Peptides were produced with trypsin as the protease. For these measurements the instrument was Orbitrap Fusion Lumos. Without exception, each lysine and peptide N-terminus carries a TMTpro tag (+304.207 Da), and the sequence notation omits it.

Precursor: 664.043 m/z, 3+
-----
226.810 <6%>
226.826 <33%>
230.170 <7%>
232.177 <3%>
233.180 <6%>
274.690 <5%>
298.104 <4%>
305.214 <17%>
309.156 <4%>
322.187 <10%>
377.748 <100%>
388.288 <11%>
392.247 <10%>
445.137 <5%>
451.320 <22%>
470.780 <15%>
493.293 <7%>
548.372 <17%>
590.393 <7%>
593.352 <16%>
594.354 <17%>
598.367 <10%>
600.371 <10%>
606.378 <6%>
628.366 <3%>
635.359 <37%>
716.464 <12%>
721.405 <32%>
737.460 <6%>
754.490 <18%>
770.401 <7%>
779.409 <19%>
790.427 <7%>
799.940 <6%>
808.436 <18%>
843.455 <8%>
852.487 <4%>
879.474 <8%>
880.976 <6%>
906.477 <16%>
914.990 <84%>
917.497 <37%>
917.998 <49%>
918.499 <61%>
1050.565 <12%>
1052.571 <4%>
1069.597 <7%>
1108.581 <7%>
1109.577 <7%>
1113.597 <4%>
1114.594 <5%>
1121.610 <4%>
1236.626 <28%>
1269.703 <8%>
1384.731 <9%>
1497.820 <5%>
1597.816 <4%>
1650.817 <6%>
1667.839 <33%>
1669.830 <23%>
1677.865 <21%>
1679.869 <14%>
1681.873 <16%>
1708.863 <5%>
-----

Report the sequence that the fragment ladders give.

The precursor ion at m/z 664.043 carries charge 3+, so its neutral mass is 1989.107 Da.

y-ion series, C-terminus onward, starting at 19.018 (water plus a proton):
y1 451.320: +432.302 = K(+304.21)
y3 754.490: +303.170 = a gap, perhaps F + R
y 1069.597: +315.107 = a gap, perhaps E + W
y 1269.703: +200.106 = a gap, perhaps L/I + S, or T + V
y 1384.731: +115.028 = D
y 1497.820: +113.089 = L/I
Going from the last y ion to the whole peptide (MH+): 492.29 = a gap, perhaps S + T, after taking off the terminal +304.21

b series from the N-terminal end, starting value H+ (1.007):
b1 392.247: +391.240 = S with the terminal +304.21
b2 493.293: +101.046 = T
b3 606.378: +113.085 = L/I
b4 721.405: +115.027 = D
b5 808.436: +87.031 = S
b7 1050.565: +242.129 = a gap, perhaps E + L/I
b8 1121.610: +71.045 = A
b9 1236.626: +115.016 = D
Final b -> MH+ less water: 735.48 = an unresolved gap

Across the two ladders, b 808.436 to the complement of y 1069.597: 113.09 = L/I
Across the two ladders, b 1050.565 to the complement of y 1069.597: 129.04 = E

From these steps alone: STLDSLEAD(303.170 Da)K. Mass does not tell L from I, so L stands for either.

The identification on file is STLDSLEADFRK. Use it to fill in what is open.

FR accounts for the 303.170 gap (calc. 303.170).
The whole peptide comes to 1989.103 Da, against 1989.107 measured.

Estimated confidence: 0.99
Peak identities: 377.75 is y3++ | 635.36 is y8++ | 721.41 is b4 | 1236.63 is b9 | 451.32 is y1 | 808.44 is b5 | 754.49 is y3 | 305.21 is tag ion | 470.78 is y5++ | 1050.57 is b7 | 392.25 is b1 | 1384.73 is y9 | 1269.70 is y8 | 790.43 is b5-H2O | 770.40 is b11++ | 493.29 is b2 | 590.39 is y2-NH3 | 1069.60 is y6 | 737.46 is y3-NH3 | 799.94 is y11++ | 606.38 is b3 | 1497.82 is y10 | 1052.57 is y6-NH3 | 852.49 is y4-NH3 | 1121.61 is b8